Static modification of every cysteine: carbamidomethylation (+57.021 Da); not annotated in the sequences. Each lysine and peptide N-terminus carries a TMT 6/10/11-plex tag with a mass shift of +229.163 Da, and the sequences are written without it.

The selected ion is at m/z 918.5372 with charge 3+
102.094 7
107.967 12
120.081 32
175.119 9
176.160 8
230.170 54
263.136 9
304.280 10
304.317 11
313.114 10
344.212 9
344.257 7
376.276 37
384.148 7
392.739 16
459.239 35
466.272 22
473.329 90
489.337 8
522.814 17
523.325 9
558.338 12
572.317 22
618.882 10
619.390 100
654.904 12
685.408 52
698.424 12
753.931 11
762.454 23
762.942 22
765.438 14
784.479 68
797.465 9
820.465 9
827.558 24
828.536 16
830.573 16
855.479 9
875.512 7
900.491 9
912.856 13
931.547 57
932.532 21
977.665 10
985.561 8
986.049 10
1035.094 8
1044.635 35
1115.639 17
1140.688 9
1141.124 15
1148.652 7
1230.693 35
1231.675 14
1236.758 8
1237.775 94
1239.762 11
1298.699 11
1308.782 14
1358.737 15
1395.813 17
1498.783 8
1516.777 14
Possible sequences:
* NDLIVFLADQSAPYFKPK (99%)
Monoisotopic mass: 2752.5772 Da | Share of listed intensity explained: 67% | Cleavages seen: 15 of 17 | Observed mass: 2752.590 Da | Residues whose order the peaks leave open: A8-D9, P13-Y14
Peaks accounted for:
y6++: 619.390
y6: 1237.775
y2: 473.329
b5: 784.479
b6: 931.547
whole tag: 230.170
b4: 685.408
y1: 376.276
b7: 1044.635
b9: 1230.693
b2: 459.239
immonium F: 120.081
y9++: 762.454
b3: 572.317
y3: 830.573
b16++: 1141.124
b10: 1358.737
precursor-NH3+++: 912.856
y8++: 698.424
y7++: 654.904
y9-NH3++: 753.931
y4: 977.665
b1: 344.212
y11++: 855.479
y14++: 1035.094
y4++: 489.337
b12-H2O: 1498.783
y13++: 985.561

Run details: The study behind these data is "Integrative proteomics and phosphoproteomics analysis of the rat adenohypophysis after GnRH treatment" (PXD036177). Origin (species): Rattus norvegicus. Recorded for this sample: material: adenohypophysis; multiplexed conditions: negative control and GnRH (gonadorelin) treated. Enzyme used for proteolysis: trypsin. Spectra were recorded on Q Exactive HF using HCD fragmentation.